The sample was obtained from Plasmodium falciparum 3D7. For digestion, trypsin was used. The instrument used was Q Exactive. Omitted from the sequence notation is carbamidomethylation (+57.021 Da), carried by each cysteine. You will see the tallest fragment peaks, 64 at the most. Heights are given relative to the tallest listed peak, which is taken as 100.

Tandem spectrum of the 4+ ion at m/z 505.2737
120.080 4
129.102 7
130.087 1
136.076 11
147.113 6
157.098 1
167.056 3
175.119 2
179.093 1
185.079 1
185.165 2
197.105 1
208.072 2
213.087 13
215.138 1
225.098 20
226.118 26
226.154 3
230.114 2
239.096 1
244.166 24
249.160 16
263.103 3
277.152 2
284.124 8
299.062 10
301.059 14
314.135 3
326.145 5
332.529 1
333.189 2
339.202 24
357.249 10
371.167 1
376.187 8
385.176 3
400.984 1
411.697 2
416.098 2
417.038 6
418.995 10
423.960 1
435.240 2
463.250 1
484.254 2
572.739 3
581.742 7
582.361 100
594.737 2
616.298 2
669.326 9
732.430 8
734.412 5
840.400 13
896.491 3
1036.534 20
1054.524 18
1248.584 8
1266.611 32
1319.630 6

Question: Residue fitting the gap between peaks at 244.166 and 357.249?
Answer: The distance between the peaks is 113.083, which fits the residue mass of leucine or isoleucine (L/I), 113.084.

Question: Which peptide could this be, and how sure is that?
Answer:
1. SHTLYTHITPDAVPQLPK (0.99)

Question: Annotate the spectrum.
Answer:
129.102,y1-18
130.087,y1-17
136.076,Y immonium
147.113,y1
197.105,a2
213.087,int. PD
215.138,int. TL
225.098,b2
226.118,int. PQ
226.154,y2-18
244.166,y2
249.160,int. LY-28
277.152,int. LY
284.124,int. PDA
314.135,int. TPD
326.145,b3
339.202,int. PQL
357.249,y3
411.697,b7-18(2+)
582.361,y5
669.326,b12(2+)
840.400,b7
1054.524,b9
1266.611,b11
1319.630,b12-18

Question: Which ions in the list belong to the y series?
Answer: y1, y2, y3 and y5.

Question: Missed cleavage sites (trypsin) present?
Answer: There are none.

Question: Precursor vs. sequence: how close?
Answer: Using the theoretical m/z of 505.2731, one obtains an error of +1.2 ppm.